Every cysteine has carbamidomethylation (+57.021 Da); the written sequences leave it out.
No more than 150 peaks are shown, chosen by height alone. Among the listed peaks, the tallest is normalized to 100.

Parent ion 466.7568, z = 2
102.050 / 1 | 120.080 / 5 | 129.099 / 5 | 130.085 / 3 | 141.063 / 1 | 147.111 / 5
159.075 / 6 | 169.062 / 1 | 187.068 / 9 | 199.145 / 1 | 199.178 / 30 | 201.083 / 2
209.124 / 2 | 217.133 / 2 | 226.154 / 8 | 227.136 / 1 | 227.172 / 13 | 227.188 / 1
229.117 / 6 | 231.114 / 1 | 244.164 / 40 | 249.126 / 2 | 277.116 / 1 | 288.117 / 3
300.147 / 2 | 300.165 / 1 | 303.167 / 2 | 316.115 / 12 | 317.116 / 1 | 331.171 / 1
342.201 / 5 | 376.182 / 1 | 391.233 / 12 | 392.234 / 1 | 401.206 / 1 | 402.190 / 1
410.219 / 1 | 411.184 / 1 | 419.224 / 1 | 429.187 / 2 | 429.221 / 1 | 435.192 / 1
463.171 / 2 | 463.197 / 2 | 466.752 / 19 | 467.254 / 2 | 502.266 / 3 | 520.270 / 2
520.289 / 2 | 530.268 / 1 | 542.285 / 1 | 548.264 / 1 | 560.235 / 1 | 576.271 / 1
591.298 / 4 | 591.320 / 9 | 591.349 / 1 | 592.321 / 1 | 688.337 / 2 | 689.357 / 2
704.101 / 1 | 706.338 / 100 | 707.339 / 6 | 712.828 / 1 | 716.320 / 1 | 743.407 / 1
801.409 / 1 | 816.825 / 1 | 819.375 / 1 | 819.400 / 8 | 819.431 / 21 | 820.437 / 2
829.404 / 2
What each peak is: 147.111 -> y1, 244.164 -> y2, 391.233 -> y3, 520.270 -> y4, 591.320 -> y5, 706.338 -> y6, 819.431 -> y7, 410.219 -> y7^2+, 227.172 -> b2, 342.201 -> b3, 542.285 -> b5, 689.357 -> b6, 130.085 -> y1-NH3, 226.154 -> y2-H2O, 227.136 -> y2-NH3, 502.266 -> y4-H2O, 688.337 -> y6-H2O, 801.409 -> y7-H2O, 401.206 -> y7-H2O^2+, 199.178 -> a2, 229.117 -> internal LD, 277.116 -> internal EF, 316.115 -> internal DAE, 120.080 -> immonium F, 317.116 -> internal DAE isotope, 392.234 -> y3 isotope, 592.321 -> y5 isotope, 707.339 -> y6 isotope, 820.437 -> y7 isotope
Possible peptides:
1. LLDAEFPK [secure, 99%]
Mods: none
Share of listed intensity explained: 75%
Neutral mass: 931.499 Da

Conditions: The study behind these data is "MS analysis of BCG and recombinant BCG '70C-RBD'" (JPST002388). The study checks expression of a recombinant fusion protein (MPB70 C-terminal region with the SARS-CoV-2 spike receptor-binding domain) in Mycobacterium bovis BCG. Culture filtrate and cell lysate of parental BCG and recombinant BCG 70C-RBD were separated by SDS-PAGE, and bands near 40 and 60 kDa were analysed by LC-MS/MS. Sample details: organism: Mycobacterium bovis BCG; medium: Sauton medium; extract: SDS-PAGE gel band, in-gel trypsin digest. Proteolytic enzyme: trypsin. Instrument: TripleTOF 5600.